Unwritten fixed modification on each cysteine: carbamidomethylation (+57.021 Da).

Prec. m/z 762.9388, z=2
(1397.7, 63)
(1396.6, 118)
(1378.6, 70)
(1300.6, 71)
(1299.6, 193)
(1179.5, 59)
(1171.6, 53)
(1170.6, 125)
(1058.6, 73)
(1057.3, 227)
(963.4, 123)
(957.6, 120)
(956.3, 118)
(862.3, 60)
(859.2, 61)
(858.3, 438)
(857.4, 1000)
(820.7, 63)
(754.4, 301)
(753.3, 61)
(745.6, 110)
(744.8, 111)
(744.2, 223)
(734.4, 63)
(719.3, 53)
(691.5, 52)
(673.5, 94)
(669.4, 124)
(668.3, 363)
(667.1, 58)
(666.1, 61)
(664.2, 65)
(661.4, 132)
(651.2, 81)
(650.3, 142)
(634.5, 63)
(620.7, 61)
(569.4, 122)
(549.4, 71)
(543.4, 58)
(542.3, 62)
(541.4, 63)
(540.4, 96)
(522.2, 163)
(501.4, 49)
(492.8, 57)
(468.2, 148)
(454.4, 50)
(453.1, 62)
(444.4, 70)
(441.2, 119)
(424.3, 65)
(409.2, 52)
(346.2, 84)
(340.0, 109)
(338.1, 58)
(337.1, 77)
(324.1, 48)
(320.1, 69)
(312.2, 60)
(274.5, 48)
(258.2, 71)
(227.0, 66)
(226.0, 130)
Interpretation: KPEITVPVVTDAQK, 0.99
Theoretical neutral mass: 1523.8559 Da | Explained intensity: 54% | Cleavages seen: 9 of 13 | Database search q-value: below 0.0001 | Source protein: Protease 3 (ptrA, Q8X6M8) | Protein positions: 262-275
Explained peaks:
y3: 346.2
y6: 661.4
y8: 857.4
y9: 956.3
y10: 1057.3
y11: 1170.6
y12: 1299.6
y13: 1396.6
b2: 226.0
b4: 468.2
b5: 569.4
b6: 668.3
b9: 963.4
b11: 1179.5
y2-NH3: 258.2
b3-H2O: 337.1
b6-H2O or y12++: 650.3
b6 13C: 669.4
y8 13C: 858.3
y11 13C: 1171.6
y12 13C: 1300.6
y13 13C: 1397.7

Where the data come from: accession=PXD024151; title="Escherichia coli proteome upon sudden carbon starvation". The sample is from Escherichia coli. Recorded for this sample: material: cells. Digestion was done with trypsin. Spectra from LTQ Orbitrap Elite, fragmentation method CID. Fragment masses are of low resolution, good to about 0.5 m/z.